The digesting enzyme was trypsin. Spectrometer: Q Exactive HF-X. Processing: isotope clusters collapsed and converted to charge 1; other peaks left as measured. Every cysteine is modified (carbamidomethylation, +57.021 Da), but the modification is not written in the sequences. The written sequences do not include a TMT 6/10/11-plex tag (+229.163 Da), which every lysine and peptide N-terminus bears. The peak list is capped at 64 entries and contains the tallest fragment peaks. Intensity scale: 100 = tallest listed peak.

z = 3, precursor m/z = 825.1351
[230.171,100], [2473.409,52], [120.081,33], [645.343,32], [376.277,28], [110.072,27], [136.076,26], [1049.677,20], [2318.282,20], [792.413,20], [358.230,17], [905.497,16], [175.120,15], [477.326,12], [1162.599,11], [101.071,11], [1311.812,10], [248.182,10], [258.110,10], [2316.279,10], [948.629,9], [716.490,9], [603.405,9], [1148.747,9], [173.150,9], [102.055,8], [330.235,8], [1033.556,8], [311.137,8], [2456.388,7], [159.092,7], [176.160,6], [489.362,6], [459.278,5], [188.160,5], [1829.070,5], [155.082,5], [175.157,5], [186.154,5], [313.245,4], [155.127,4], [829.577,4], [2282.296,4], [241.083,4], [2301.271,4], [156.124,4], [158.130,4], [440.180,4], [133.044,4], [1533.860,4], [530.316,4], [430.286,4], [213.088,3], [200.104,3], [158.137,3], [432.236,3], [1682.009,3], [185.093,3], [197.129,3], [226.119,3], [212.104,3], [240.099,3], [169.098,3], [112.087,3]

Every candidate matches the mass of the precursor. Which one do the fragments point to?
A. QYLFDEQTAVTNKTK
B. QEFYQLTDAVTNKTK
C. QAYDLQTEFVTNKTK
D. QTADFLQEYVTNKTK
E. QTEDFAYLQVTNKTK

QTADFLQEYVTNKTK, choice D. In terms of matched b and y ions, the counts are 6 for A, 6 for B, 6 for C, 16 for D and 7 for E.

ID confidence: 0.99
Peak annotations: Imm-Q (101.071) | Imm-E (102.055) | Imm-F (120.081) | Imm-Y (136.076) | tag ion (230.171) | a1 (330.235) | b1 (358.230) | y1 (376.277) | b2 (459.278) | y2 (477.326) | b3 (530.316) | b4 (645.343) | b5 (792.413) | b6 (905.497) | y4 (948.629) | b7 (1033.556) | y5 (1049.677) | y6 (1148.747) | b8 (1162.599) | y7 (1311.812) | y10 (1682.009) | y11 (1829.070) | precursor (2473.409)